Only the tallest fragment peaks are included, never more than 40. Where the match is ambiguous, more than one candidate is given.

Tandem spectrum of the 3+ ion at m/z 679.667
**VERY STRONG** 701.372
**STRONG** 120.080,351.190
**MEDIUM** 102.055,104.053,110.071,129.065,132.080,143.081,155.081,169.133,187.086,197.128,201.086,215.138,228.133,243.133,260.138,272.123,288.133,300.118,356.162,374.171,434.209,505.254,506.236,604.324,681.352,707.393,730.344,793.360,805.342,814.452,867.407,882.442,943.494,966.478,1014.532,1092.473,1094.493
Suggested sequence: EIMVGSMFQAEIPVGIC[+57.0215]R
Probability: 90%
PTMs: carbamidomethylation on C17
Molecular formula: C88H145N23O26S3
Calculated mass: 2035.9893 Da
Bonds covered: 8 of 17
Source protein: Mesoderm induction early response protein 1 (MIER1, Q8N108)
Position in protein: 181-198
Taxon: Homo sapiens
Neutral mass: 2035.979 Da
What each peak is:
- a1+, 102.055
- imm. M, 104.053
- imm. F, 120.080
- internal-PV-CO, 169.133
- internal-PV, 197.128
- internal-AE, 201.086
- a2+, 215.138
- b2+, 243.133
- y6++, 351.190
- b3-H2O+, 356.162
- b3+, 374.171
- y4+, 505.254
- y5+, 604.324
- y6+, 701.372
- y7+, 814.452
- y8+, 943.494
- y9+, 1014.532
- b10+, 1094.493

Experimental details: This one is from Homo sapiens. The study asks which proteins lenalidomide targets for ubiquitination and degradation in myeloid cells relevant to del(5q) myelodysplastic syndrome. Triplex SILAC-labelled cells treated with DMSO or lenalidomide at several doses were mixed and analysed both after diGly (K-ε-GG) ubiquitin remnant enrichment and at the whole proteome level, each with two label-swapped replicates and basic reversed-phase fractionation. The sample: extract: whole proteome; method: triplex SILAC (light/medium/heavy), basic reversed-phase fractionation, Q Exactive; silac mix: light lenalidomide 1 uM, medium lenalidomide 10 uM, heavy DMSO; fraction: 18. The protein sample was treated with trypsin for digestion. Note that fragmentation was by HCD.